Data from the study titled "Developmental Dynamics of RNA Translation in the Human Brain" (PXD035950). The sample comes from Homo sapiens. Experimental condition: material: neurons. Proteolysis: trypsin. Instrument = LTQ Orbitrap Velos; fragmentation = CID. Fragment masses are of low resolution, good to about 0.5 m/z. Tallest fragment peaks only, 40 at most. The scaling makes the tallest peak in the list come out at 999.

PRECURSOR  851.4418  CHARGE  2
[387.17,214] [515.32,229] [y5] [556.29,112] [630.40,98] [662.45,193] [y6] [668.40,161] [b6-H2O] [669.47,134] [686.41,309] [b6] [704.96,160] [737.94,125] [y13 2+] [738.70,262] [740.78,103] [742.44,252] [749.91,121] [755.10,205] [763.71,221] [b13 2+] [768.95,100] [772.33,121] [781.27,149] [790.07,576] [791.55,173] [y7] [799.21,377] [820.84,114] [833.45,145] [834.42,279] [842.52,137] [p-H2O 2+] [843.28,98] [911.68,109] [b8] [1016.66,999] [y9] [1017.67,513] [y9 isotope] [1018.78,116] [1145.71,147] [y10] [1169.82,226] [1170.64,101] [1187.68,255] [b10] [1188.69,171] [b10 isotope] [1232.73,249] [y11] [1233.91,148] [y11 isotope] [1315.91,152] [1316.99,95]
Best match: INLESEPQEFKPIGT
Certainty: 0.99
Elemental formula: C76H120N18O26 | Measured neutral mass: 1700.869 Da | Cleavage: one end was not made by the enzyme | Stretches of unproven order: I1-N2, L3-E4, P7-Q8, K11-I13, G14-T15